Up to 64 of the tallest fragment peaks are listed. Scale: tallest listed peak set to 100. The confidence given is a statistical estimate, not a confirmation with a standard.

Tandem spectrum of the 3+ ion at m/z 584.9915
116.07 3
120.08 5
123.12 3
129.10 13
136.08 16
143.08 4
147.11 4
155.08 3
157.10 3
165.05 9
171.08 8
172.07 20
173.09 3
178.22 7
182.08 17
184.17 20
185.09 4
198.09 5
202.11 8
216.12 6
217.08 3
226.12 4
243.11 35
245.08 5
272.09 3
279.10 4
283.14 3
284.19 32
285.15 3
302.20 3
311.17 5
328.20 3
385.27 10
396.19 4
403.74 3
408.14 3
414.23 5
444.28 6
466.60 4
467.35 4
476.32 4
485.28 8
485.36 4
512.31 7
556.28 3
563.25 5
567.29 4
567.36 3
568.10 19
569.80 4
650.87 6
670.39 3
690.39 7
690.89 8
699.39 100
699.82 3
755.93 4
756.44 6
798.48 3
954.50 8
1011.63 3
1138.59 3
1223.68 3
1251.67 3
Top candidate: GNAIPSSDQIRVAPSLK 90%
Calculated mass: 1751.9530 Da
Intensity explained: 40%
Bonds covered: 7 of 16
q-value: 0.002
Organism: Homo sapiens
Measured neutral mass: 1751.953 Da
Order not fixed by the main ion series: G1-N2, S6-D8, Q9-A13, P14-L16
Annotated peaks:
* 129.10 = y1-H2O
* 147.11 = y1
* 172.07 = b2
* 243.11 = b3
* 444.28 = y4
* 650.87 = y12^2
* 690.39 = y13-H2O^2
* 690.89 = y13-H2O^2 iso1
* 699.39 = y13^2
* 755.93 = y14^2
* 756.44 = y14^2 iso1
* 1011.63 = y9

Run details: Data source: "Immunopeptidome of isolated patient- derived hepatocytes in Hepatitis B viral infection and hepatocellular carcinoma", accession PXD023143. The sample comes from Homo sapiens. Sample details: extract: HLA-I bound peptides (immunoprecipitation). The peptides went into the measurement without being digested by a protease. Data were collected with HCD fragmentation on Orbitrap Fusion Lumos.